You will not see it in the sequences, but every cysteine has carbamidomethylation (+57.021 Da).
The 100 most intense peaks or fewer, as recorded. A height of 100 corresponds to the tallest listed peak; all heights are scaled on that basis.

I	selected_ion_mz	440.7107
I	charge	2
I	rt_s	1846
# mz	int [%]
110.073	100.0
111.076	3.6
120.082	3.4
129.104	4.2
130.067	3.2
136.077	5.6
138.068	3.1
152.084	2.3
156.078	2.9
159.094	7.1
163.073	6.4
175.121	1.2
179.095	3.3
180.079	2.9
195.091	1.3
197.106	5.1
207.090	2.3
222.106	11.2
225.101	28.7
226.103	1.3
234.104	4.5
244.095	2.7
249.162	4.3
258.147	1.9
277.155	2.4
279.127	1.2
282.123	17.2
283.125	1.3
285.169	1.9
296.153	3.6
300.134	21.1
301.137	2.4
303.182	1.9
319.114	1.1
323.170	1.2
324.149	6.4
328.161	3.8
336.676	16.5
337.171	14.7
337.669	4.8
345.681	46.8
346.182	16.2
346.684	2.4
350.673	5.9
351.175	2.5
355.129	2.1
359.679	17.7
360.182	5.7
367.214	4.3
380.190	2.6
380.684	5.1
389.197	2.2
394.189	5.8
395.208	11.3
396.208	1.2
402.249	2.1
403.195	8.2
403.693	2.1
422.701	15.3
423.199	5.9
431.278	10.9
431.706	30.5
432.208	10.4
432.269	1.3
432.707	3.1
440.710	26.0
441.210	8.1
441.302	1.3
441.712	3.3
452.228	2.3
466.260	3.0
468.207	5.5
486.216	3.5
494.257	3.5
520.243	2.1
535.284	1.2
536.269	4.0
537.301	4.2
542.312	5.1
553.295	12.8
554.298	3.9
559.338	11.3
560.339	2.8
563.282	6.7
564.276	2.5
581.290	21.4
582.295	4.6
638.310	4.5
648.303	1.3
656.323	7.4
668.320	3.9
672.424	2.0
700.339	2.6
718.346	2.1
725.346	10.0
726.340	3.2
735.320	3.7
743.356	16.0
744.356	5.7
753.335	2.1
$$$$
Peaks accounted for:
163.073 y2 +SG
300.134 y3 +H
486.216 y4 +W
656.323 y6 +GL
743.356 y7 +S
225.101 b2 +HS
282.123 b3 +G
395.208 b4 +L
581.290 b5 +W
718.346 b6 +H
359.679 b6++
403.195 b7++ +S
468.207 y4-H2O
638.310 y6-H2O
725.346 y7-H2O
207.090 b2-H2O
563.282 b5-H2O
700.339 b6-H2O
350.673 b6-H2O++
394.189 b7-H2O++
197.106 a2
367.214 a4
553.295 a5
431.706 p-H2O++
440.710 p++
258.147 internal-SGL
296.153 internal-WH-CO
324.149 internal-WH
494.257 internal-GLWH
110.073 immonium H
159.094 immonium W
111.076 immonium H isotope
226.103 b2 isotope
283.125 b3 isotope
301.137 y3 isotope
351.175 b6-H2O++ isotope
360.182 b6++ isotope
396.208 b4 isotope
403.693 b7++ isotope
432.208 p-H2O++ isotope
432.707 p-H2O++ 2nd isotope
441.210 p++ isotope
441.712 p++ 2nd isotope
554.298 a5 isotope
582.295 b5 isotope
744.356 y7 isotope
Peptide: HSGLWHSG
Confidence: very high, 99%
PTMs: none
Formula: C39H53N13O11
Error: +9.2 ppm
Matched intensity: 63%
Bond coverage: 7 of 7
Source protein: Torsin-1B (TOR1B, O14657)
Location: 256-263
Organism: Homo sapiens
Precursor neutral mass: 879.407 Da

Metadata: organism=Homo sapiens. Fragmented by HCD.